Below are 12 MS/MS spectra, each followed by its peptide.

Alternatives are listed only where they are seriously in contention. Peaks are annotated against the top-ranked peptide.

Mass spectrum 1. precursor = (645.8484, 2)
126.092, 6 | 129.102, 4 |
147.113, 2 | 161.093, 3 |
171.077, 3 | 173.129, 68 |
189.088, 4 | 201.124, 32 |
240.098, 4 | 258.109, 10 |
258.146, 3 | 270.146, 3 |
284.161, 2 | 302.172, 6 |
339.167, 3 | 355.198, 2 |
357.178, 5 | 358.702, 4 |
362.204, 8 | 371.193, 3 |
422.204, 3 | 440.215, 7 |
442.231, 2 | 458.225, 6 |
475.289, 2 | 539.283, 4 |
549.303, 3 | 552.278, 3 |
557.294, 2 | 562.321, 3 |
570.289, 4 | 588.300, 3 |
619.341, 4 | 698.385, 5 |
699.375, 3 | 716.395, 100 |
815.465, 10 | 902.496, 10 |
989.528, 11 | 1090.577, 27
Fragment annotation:
147.113: y1 +K
362.204: y3 +SQ
475.289: y4 +L
562.321: y5 +S
619.341: y6 +G
716.395: y7 +P
358.702: y7++
815.465: y8 +V
902.496: y9 +S
989.528: y10 +S
1090.577: y11 +T
201.124: b2 +TV
302.172: b3 +T
129.102: y1-H2O
258.146: y2-NH3
698.385: y7-H2O
699.375: y7-NH3
284.161: b3-H2O
371.193: b4-H2O
458.225: b5-H2O
557.294: b6-H2O
173.129: a2
161.093: internal TS-CO
171.077: internal TS-H2O
189.088: internal TS
355.198: internal PGSL
442.231: internal PGSLS
570.289: internal PGSLSQ
Candidate peptides: {"TVTSSVPGSLSQK": 0.99}
Intensity explained: 86%

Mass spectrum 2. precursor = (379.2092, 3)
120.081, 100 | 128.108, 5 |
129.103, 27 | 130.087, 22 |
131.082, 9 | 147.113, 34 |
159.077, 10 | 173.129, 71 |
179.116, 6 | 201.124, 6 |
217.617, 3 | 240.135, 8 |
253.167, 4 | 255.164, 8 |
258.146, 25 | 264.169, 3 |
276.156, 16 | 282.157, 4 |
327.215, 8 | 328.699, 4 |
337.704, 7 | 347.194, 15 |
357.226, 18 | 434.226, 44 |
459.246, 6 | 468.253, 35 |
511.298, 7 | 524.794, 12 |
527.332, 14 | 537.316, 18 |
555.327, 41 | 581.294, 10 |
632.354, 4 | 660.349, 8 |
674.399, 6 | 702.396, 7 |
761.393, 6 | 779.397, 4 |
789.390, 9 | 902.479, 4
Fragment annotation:
147.113: y1 +K
276.156: y2 +E
347.194: y3 +A
434.226: y4 +S
217.617: y4++
581.294: y5 +F
779.397: y7 +PT
468.253: y8++ +R
524.794: y9++ +I
201.124: b2 +SI
357.226: b3 +R
179.116: b3++
555.327: b5 +PT
702.396: b6 +F
129.103: y1-H2O
130.087: y1-NH3
258.146: y2-H2O
459.246: y8-H2O++
537.316: b5-H2O
173.129: a2
527.332: a5
674.399: a6
131.082: internal SA-CO
159.077: internal SA
120.081: imm. F
Candidate peptides: {"SIRPTFSAEK": 0.99}
Intensity explained: 86%

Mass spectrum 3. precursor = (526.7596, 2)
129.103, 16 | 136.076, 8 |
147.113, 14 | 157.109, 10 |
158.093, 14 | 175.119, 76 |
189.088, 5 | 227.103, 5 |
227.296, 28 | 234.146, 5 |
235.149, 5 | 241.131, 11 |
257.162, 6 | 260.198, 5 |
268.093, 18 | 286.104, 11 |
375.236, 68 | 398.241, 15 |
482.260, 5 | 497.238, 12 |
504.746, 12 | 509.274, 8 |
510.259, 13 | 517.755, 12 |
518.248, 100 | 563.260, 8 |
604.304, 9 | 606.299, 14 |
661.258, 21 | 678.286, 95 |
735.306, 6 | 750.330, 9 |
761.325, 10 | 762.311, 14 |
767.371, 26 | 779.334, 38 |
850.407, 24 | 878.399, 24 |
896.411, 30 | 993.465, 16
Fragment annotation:
175.119: y1 +R
375.236: y3 +TV
604.304: y5 +ND
767.371: y6 +Y
896.411: y7 +E
563.260: b4
678.286: b5 +D
779.334: b6 +T
878.399: b7 +V
157.109: y1-H2O
158.093: y1-NH3
257.162: y2-NH3
661.258: b5-NH3
761.325: b6-H2O
762.311: b6-NH3
850.407: a7
517.755: prec-H2O++
518.248: prec-NH3++
136.076: imm. Y
Candidate peptides: {"REYNDTVR": 0.99}
Intensity explained: 72%

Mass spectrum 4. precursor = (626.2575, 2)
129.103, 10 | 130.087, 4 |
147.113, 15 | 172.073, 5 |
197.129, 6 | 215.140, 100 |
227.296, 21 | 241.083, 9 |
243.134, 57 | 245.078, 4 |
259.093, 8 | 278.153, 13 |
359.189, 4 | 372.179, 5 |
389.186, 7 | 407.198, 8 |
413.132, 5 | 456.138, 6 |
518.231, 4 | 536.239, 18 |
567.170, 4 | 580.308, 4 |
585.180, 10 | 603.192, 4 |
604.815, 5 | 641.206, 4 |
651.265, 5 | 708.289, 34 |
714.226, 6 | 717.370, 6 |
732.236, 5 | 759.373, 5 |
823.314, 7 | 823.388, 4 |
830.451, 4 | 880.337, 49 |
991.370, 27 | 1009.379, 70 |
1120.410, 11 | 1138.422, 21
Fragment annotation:
147.113: y1 +K
278.153: y2 +M
407.198: y3 +E
536.239: y4 +E
651.265: y5 +D
708.289: y6 +G
823.314: y7 +D
880.337: y8 +G
1009.379: y9 +E
1138.422: y10 +E
243.134: b2 +LE
372.179: b3 +E
129.103: y1-H2O
130.087: y1-NH3
389.186: y3-H2O
518.231: y4-H2O
991.370: y9-H2O
1120.410: y10-H2O
215.140: a2
241.083: internal EE-H2O
245.078: internal DE
259.093: internal EE
Candidate peptides: {"LEEGDGDEEMK": 0.99}
Intensity explained: 82%

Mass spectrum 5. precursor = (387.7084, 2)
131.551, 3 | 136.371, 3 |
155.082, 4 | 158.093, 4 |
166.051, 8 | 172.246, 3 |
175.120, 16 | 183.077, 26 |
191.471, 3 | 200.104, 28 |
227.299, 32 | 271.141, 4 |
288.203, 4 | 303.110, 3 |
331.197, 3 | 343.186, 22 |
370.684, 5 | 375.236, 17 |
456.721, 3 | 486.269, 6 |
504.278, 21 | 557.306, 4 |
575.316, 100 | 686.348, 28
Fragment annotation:
175.120: y1 +R
288.203: y2 +L
375.236: y3 +S
504.278: y4 +E
575.316: y5 +A
200.104: b2 +AQ
271.141: b3 +A
158.093: y1-NH3
486.269: y4-H2O
557.306: y5-H2O
686.348: y6-NH3
343.186: y6-H2O++
183.077: b2-NH3
Candidate peptides: {"AQAESLR": 0.99}
Intensity explained: 80%

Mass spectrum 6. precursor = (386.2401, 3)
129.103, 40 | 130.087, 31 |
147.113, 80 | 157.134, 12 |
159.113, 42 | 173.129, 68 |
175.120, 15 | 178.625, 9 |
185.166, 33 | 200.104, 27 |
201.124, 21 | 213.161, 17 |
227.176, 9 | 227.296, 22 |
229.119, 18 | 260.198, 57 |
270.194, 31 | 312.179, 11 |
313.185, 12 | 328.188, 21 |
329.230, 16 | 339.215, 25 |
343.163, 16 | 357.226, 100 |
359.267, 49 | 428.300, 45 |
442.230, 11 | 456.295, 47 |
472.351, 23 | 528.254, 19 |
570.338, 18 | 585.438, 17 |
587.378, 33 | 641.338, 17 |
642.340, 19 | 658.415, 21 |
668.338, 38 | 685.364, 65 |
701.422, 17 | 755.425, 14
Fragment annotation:
147.113: y1 +K
260.198: y2 +I
359.267: y3 +V
472.351: y4 +L
587.378: y5 +D
701.422: y6 +N
270.194: b2 +RI
357.226: b3 +S
456.295: b4 +V
570.338: b5 +N
685.364: b6 +D
129.103: y1-H2O
130.087: y1-NH3
339.215: b3-H2O
668.338: b6-NH3
329.230: a3
428.300: a4
173.129: internal IS-CO
185.166: internal LV-CO
201.124: internal IS
213.161: internal LV
229.119: internal DL
328.188: internal DLV
343.163: internal NDL
442.230: internal VNDL
Candidate peptides: {"RISVNDLVIK": 0.99}
Intensity explained: 78%

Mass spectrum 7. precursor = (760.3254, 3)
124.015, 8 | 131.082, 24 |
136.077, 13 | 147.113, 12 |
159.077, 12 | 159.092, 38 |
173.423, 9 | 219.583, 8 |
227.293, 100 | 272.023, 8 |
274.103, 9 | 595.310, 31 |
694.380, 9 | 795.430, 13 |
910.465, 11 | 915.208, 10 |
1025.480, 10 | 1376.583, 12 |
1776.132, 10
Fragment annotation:
147.113: y1 +K
595.310: y5
694.380: y6 +V
795.430: y7 +T
910.465: y8 +D
1025.480: y9 +D
1376.583: y12 +C(+45.99)TT
159.077: b2 +SA
274.103: b3 +D
131.082: a2
136.077: imm. Y
159.092: imm. W
Candidate peptides: {"SADGSWLWC(+45.99)TTDDTVYDAVK": 0.90}
Intensity explained: 56%

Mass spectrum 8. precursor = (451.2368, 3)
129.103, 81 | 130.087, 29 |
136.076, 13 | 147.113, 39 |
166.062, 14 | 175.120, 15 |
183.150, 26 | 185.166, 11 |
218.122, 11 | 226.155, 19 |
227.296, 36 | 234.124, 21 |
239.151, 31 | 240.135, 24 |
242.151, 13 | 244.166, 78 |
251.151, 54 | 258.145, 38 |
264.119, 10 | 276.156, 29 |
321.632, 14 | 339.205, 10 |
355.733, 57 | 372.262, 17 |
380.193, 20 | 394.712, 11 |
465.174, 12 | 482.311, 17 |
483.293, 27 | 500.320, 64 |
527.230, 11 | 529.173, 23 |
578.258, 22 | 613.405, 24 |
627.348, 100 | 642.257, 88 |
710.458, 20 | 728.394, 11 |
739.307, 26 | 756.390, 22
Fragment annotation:
147.113: y1 +K
244.166: y2 +P
372.262: y3 +K
500.320: y4 +Q
613.405: y5 +L
710.458: y6 +P
355.733: y6++
251.151: b2 +LH
380.193: b3 +E
527.230: b4 +M(+15.99)
264.119: b4++
642.257: b5 +D
321.632: b5++
739.307: b6 +P
129.103: y1-H2O
130.087: y1-NH3
226.155: y2-H2O
482.311: y4-H2O
483.293: y4-NH3
242.151: y4-NH3++
578.258: b5-CH4SO
339.205: internal PLQ
529.173: internal HEM(+15.99)D
Candidate peptides: {"LHEM(+15.99)DPLQKPK": 0.90}
Intensity explained: 64%

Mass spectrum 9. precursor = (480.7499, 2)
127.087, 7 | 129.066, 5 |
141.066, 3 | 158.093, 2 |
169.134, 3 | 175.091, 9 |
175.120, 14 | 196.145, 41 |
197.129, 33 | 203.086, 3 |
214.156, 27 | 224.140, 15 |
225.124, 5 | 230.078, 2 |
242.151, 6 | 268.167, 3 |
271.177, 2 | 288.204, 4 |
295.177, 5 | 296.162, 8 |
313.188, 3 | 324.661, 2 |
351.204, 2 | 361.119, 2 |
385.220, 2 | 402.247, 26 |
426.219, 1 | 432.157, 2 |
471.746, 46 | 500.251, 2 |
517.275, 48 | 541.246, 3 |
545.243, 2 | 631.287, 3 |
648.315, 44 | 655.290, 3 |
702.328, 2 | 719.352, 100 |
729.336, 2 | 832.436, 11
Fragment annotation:
175.120: y1 +R
288.204: y2 +I
402.247: y3 +N
517.275: y4 +D
648.315: y5 +M
324.661: y5++
719.352: y6 +A
832.436: y7 +L
242.151: b2 +QL
313.188: b3 +A
158.093: y1-NH3
271.177: y2-NH3
385.220: y3-NH3
500.251: y4-NH3
631.287: y5-NH3
702.328: y6-NH3
224.140: b2-H2O
225.124: b2-NH3
295.177: b3-H2O
296.162: b3-NH3
426.219: b4-H2O
541.246: b5-H2O
655.290: b6-H2O
214.156: a2
471.746: prec-H2O++
175.091: internal AM-CO
203.086: internal AM
230.078: internal DN
361.119: internal MDN
432.157: internal AMDN
Candidate peptides: {"QLAMDNIR": 0.99}
Intensity explained: 80%

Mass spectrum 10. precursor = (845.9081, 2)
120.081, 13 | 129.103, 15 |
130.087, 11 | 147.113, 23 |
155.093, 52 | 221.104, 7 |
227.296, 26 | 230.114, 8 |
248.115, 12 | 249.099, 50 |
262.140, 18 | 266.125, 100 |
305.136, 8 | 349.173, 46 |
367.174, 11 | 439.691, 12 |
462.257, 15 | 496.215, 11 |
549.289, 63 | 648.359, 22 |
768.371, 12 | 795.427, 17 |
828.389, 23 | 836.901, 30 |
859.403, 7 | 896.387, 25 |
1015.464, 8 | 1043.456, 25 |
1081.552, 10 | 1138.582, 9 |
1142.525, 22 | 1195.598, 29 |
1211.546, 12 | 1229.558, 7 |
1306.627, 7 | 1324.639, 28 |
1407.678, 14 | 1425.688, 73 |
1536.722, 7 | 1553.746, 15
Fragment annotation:
147.113: y1 +K
262.140: y2 +D
349.173: y3 +S
462.257: y4 +L
549.289: y5 +S
648.359: y6 +V
795.427: y7 +F
1081.552: y10 +GTQ
1138.582: y11 +G
1195.598: y12 +G
1324.639: y13 +E
1425.688: y14 +T
1553.746: y15 +Q
266.125: b2 +HQ
367.174: b3 +T
496.215: b4 +E
896.387: b9
1043.456: b10 +F
1142.525: b11 +V
1229.558: b12 +S
129.103: y1-H2O
130.087: y1-NH3
1306.627: y13-H2O
1407.678: y14-H2O
1536.722: y15-NH3
768.371: y15-H2O++
248.115: b2-H2O
249.099: b2-NH3
439.691: b9-H2O++
1211.546: b12-H2O
1015.464: a10
836.901: prec-H2O++
230.114: internal QT
120.081: imm. F
Candidate peptides: {"HQTEGGGTQFVSLSDK": 0.99}
Intensity explained: 86%

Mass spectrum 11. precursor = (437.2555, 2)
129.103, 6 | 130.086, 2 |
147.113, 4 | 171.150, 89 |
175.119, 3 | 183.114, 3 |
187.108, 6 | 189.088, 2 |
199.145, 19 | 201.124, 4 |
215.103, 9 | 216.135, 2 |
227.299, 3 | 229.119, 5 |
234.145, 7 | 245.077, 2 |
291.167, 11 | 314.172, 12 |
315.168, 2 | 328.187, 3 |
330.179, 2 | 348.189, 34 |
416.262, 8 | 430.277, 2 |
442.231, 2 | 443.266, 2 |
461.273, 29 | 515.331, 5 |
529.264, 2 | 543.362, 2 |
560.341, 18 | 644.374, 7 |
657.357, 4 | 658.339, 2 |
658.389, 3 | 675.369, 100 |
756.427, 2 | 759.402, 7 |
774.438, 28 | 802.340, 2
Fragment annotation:
147.113: y1 +K
234.145: y2 +S
291.167: y3 +G
348.189: y4 +G
461.273: y5 +L
560.341: y6 +V
675.369: y7 +D
774.438: y8 +V
199.145: b2 +VV
314.172: b3 +D
129.103: y1-H2O
130.086: y1-NH3
216.135: y2-H2O
330.179: y4-H2O
443.266: y5-H2O
657.357: y7-H2O
658.339: y7-NH3
756.427: y8-H2O
171.150: a2
187.108: internal VD-CO
215.103: internal VD
315.168: internal LGGS
328.187: internal DVL
Candidate peptides: {"VVDVLGGSK": 0.99}
Intensity explained: 87%

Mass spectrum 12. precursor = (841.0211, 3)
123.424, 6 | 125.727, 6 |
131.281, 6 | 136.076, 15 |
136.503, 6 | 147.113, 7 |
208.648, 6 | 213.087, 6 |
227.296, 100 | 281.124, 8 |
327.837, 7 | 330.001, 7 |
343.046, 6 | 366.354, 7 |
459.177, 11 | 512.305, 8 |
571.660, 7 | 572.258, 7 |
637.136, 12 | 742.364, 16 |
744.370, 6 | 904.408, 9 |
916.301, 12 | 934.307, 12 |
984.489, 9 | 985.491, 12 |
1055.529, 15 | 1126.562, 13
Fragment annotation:
147.113: y1 +K
459.177: y3 +YC(+45.99)
572.258: y4 +L
742.364: y6 +GI
984.489: y8 +LE
1055.529: y9 +A
1126.562: y10 +A
637.136: b6
934.307: b9 +PIS
916.301: b9-H2O
136.076: imm. Y
Candidate peptides: {"C(+45.99)SHGGC(+45.99)PISPSNYAALEGILYC(+45.99)K": 0.90}
Intensity explained: 38%

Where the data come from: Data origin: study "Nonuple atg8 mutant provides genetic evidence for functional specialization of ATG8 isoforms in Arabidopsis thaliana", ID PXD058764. Derived from Arabidopsis thaliana. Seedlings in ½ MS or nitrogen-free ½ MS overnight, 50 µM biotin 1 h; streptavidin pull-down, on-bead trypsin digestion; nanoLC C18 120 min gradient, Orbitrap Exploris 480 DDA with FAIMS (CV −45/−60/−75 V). Recorded for this sample: strain: Col-0; material: seedlings, 7-day-old; extract: streptavidin pull-down of biotinylated proteins, on-bead trypsin digest. Proteolytic enzyme: trypsin. Mass spectrometer: Orbitrap Exploris 480. Fragmentation method: HCD.